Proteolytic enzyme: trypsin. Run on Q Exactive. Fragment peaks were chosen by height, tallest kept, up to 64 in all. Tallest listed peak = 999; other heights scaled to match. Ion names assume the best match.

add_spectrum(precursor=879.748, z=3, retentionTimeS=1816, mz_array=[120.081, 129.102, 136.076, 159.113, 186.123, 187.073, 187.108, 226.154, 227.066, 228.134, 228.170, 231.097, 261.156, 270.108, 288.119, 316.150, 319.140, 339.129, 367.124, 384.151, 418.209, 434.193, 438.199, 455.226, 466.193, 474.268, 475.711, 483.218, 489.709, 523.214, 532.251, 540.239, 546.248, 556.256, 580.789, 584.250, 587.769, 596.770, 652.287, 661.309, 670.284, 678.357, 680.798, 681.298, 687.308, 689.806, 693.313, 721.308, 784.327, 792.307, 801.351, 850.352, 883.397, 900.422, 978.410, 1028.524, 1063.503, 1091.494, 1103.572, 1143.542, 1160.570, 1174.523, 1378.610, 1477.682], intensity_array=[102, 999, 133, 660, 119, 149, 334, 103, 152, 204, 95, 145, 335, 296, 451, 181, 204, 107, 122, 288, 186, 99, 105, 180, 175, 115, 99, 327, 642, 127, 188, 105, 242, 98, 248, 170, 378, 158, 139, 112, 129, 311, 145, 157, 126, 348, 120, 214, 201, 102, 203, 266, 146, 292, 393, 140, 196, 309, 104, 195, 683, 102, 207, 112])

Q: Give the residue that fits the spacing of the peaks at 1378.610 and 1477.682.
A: Spacing 99.072 -> valine (V), residue mass 99.068.

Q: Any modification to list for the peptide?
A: Negative.

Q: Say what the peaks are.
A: y2 = 261.156; y4 = 474.268; y6 = 678.357; y11 = 1160.570; y11^2 = 580.789; b2 = 187.108; b3 = 316.150; b5 = 584.250; b6 = 721.308; b7 = 850.352; b8 = 978.410; b8^2 = 489.709; b9 = 1091.494; b9^2 = 546.248; b10^2 = 596.770; b12 = 1378.610; b12^2 = 689.806; b13 = 1477.682; y11-NH3 = 1143.542; b10-H2O = 1174.523; b10-H2O^2 = 587.769; b11-H2O^2 = 652.287; b12-H2O^2 = 680.798; b12-NH3^2 = 681.298; a2 = 159.113; a5 = 556.256; a6 = 693.313; a9 = 1063.503; internal EG = 187.073; internal VK = 228.170; internal TE = 231.097; internal PGD = 270.108; internal TEG = 288.119; internal GFN = 319.140; internal PGDN = 384.151; internal NVGF = 418.209; internal PGDNV = 483.218; internal PGDNVG = 540.239; Imm-F = 120.081

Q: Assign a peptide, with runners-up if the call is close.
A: SVEMHHEQLTEGVPGDNVGFNVKN
Confidence in the match: 99%

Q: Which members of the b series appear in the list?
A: b2, b3, b5, b6, b7, b8, b9, b10, b12 and b13.

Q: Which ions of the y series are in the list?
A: y2, y4, y6 and y11.